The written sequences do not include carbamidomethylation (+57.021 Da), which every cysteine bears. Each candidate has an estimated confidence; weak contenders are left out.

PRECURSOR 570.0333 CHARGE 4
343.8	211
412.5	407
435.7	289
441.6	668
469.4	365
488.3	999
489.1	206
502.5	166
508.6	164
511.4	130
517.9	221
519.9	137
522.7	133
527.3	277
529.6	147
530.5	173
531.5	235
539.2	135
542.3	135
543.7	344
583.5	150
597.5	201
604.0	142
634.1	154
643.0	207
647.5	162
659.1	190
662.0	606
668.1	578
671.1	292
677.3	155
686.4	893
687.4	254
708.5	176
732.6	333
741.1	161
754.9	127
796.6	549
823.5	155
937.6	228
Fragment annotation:
m/z 343.8: y6²⁺
m/z 469.4: b9²⁺
m/z 488.3: y4
m/z 517.9: b10²⁺
m/z 583.5: b5
m/z 604.0: b12²⁺
m/z 659.1: b13-H2O²⁺
m/z 668.1: b13²⁺
m/z 671.1: y12²⁺
m/z 686.4: y6
m/z 687.4: y6 M+1
m/z 732.6: b14²⁺
m/z 796.6: b15²⁺
m/z 937.6: b9
Possible peptides: {"TKPQQPAGEPATQEQPTPESR": "90%"}
Modified residues: none
Calculated mass: 2276.1033 Da
Intensity explained: 48%

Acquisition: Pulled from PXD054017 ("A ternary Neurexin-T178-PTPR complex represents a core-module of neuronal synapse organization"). Species in the dataset: Mus musculus and Rattus norvegicus. Conditions of this sample: material: brain membrane fraction; treatment: affinity purification with anti-GBRG2; method: Orbitrap Elite, CID top10. Digested with trypsin. MS2 resolution: low (0.5 m/z tolerance).